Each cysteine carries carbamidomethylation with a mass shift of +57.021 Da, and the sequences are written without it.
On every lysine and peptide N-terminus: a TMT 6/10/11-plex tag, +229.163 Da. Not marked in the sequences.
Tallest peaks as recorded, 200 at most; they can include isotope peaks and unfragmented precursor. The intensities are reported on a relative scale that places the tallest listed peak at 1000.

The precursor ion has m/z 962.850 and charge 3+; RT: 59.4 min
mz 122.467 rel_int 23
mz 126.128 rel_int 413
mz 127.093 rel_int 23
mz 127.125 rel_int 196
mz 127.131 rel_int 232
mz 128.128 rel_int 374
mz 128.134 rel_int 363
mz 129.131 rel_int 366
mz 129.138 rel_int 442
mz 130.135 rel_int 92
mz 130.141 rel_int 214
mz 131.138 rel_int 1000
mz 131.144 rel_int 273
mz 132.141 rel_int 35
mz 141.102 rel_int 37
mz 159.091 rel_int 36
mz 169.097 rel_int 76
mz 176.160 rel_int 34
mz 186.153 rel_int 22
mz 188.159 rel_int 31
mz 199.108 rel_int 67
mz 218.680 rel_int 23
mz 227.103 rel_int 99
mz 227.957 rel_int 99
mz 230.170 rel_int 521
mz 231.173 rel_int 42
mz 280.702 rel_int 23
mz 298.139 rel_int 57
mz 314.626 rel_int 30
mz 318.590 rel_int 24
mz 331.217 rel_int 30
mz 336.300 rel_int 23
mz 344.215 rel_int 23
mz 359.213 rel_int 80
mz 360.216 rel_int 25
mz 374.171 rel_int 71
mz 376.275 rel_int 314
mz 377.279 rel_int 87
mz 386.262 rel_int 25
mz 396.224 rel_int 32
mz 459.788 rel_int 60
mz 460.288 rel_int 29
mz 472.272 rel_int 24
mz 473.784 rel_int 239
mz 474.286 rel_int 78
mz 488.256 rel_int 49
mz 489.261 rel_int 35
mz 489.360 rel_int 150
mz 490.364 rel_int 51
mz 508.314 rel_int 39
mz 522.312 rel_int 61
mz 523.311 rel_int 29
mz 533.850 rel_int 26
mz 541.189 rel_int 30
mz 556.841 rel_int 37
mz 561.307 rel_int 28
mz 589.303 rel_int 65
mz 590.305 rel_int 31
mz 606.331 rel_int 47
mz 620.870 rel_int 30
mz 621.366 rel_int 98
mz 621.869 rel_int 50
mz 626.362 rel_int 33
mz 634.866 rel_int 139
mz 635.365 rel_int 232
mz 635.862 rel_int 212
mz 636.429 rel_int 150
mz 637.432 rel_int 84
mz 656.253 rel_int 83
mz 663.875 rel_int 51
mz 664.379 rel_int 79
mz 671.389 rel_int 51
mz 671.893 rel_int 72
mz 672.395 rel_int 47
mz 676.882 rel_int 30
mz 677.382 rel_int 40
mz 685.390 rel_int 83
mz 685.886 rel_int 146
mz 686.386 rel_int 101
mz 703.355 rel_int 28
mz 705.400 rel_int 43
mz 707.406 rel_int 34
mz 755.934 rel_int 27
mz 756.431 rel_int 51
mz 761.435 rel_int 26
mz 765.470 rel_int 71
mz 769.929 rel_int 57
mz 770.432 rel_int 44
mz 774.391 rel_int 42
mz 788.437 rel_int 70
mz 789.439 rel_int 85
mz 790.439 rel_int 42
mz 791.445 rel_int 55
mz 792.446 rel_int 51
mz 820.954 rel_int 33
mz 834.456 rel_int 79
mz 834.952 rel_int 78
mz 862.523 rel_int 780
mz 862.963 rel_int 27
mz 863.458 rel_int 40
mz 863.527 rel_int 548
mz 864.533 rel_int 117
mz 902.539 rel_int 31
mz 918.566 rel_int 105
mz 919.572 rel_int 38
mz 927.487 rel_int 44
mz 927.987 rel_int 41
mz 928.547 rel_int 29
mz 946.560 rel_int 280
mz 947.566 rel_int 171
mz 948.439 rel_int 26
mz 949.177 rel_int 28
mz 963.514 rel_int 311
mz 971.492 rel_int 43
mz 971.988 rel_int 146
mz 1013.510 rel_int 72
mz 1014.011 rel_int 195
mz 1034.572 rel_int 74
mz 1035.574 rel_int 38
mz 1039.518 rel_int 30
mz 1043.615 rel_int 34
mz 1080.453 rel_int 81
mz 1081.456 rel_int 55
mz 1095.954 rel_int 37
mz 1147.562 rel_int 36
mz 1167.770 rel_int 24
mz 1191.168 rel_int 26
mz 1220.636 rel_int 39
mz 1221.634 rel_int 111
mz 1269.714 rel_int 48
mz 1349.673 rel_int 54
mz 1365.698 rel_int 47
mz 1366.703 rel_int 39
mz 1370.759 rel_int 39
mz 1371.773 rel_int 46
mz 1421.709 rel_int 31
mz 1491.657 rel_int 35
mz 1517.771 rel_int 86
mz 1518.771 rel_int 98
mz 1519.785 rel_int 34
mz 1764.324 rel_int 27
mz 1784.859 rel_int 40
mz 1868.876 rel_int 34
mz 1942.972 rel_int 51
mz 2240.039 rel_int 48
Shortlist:
  EETKPPQTPAEGEGDPEFIK | 0.99
Modifications: only the fixed ones | Explained intensity: 64% | Bonds covered: 15 of 19 | Measured neutral mass: 2885.528 Da | Residues whose order the peaks leave open: P6-Q7, P9-A10, G12-E13, G14-D15
Annotated peaks:
376.275: y1
489.360: y2
636.429: y3
765.470: y4
862.523: y5
1034.572: y7
1220.636: y9
1349.673: y10
1517.771: y12
359.213: b1
488.256: b2
589.303: b3
946.560: b4
473.784: b4^2
1043.615: b5
522.312: b5^2
634.866: b7^2
685.390: b8^2
928.547: b4-H2O
676.882: b8-NH3^2
331.217: a1
561.307: a3
918.566: a4
298.139: internal PAE
374.171: internal PEF
230.170: intact tag
126.128: reporter ion
127.125: reporter ion
127.131: reporter ion
128.128: reporter ion
128.134: reporter ion
129.131: reporter ion
129.138: reporter ion
130.135: reporter ion
130.141: reporter ion
131.138: reporter ion
131.144: reporter ion
132.141: reporter ion iso1
231.173: intact tag iso1
360.216: b1 iso1
377.279: y1 iso1
474.286: b4^2 iso1
490.364: y2 iso1
590.305: b3 iso1
637.432: y3 iso1
677.382: b8-NH3^2 iso1
863.527: y5 iso1
864.533: y5 iso2
919.572: a4 iso1
947.566: b4 iso1
1035.574: y7 iso1
1518.771: y12 iso1
1519.785: y12 iso2

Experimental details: The sample material stems from Drosophila melanogaster. Recorded for this sample: material: embryos; time: 18-24 h after egg laying; extract: anti-HA immunoprecipitation; mixed conditions: BRWD3-HA IP and Oregon-R control IP, 3 replicates each. The protease here was trypsin. Instrument and fragmentation method: Orbitrap Fusion, HCD.